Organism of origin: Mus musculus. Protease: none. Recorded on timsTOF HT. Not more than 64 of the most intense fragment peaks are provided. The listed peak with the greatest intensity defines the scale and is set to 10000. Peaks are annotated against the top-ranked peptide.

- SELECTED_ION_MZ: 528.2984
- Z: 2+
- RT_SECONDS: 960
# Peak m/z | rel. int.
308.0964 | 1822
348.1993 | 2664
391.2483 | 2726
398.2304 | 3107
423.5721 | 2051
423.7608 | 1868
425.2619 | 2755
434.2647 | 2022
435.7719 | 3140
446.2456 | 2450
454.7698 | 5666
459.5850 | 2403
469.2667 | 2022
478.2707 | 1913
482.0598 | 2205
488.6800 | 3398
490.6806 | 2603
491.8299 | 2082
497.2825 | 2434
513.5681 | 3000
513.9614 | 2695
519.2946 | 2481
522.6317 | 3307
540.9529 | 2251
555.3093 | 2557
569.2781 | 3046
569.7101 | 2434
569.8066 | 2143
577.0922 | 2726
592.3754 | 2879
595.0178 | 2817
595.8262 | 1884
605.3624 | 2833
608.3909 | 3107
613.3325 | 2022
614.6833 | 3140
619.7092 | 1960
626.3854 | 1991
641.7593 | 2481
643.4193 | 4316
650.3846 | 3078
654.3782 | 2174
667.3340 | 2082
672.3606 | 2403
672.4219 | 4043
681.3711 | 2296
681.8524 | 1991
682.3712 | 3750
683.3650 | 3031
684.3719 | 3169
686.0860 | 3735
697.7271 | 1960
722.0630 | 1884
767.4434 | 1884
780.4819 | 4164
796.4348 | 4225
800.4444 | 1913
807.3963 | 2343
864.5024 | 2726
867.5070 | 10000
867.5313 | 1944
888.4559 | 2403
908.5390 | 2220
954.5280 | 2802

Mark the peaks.
- y_5, 643.4193
- y_6, 780.4819
- y_7, 867.5070
- y_7²⁺, 434.2647
- y_8, 954.5280
- b_5, 569.2781
- b_6, 682.3712
- b_7²⁺, 398.2304
- b_8, 908.5390
- b_8²⁺, 454.7698
- y_5-NH3, 626.3854
- y_7-H2O²⁺, 425.2619
- y_8-NH3²⁺, 469.2667
- a_6, 654.3782
- precursor-H2O²⁺, 519.2946

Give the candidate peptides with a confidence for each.
TSSHRLLLE - 0.99

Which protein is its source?
Probable imidazolonepropionase (Amdhd1, Q9DBA8), residues 2 to 10.

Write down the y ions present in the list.
y5, y6, y7 and y8.